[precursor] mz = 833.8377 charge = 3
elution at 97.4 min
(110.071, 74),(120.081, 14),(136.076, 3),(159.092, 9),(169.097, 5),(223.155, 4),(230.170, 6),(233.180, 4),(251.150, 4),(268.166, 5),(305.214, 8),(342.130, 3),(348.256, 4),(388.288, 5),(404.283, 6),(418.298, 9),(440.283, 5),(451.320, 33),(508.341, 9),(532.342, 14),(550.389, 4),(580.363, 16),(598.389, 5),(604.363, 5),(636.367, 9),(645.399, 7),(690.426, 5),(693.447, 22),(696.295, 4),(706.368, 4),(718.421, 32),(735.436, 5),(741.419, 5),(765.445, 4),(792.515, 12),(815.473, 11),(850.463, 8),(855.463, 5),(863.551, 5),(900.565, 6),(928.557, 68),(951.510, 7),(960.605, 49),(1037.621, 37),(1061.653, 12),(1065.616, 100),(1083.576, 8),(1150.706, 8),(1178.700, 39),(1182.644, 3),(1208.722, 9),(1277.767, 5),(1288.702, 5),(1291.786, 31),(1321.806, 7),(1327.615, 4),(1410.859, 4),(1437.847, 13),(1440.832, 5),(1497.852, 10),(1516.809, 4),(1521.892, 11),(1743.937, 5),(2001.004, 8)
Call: [TMTpro]-VQWPLHILFTPAVLEK[TMTpro], 0.99
Calculated mass: 2498.4910 Da
Precursor error: +0.1 ppm
Explained intensity: 77%
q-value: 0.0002
Neutral mass: 2498.491 Da
Order taken from the database: none
Annotated peaks: 110.071: imm H; 120.081: imm F; 159.092: imm W; 169.097: int(PA); 223.155: int(LH-CO); 251.150: int(LH); 268.166: int(PAV); 305.214: cleaved tag; 404.283: b1; 451.320: y1; 532.342: b2; 580.363: y2; 690.426: a3; 693.447: y3; 718.421: b3; 792.515: y4; 815.473: b4; 863.551: y5; 900.565: a5; 928.557: b5; 960.605: y6; 1037.621: a6; 1061.653: y7; 1065.616: b6; 1150.706: a7; 1178.700: b7; 1208.722: y8; 1291.786: b8; 1321.806: y9; 1521.892: b10-H2O

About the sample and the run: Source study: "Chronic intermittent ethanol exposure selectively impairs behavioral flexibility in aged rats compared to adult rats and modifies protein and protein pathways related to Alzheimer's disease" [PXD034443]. The origin of the sample is Rattus norvegicus. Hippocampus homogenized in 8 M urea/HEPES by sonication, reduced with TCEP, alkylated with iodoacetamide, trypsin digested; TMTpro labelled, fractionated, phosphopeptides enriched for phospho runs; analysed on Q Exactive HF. Experimental condition: material: hippocampus; time: aged (70 weeks old at start); tmt mix: ethanol gavage and water gavage rats; fraction: 17. The peptides come from proteins digested with trypsin. The experiment used Q Exactive HF as its mass spectrometer.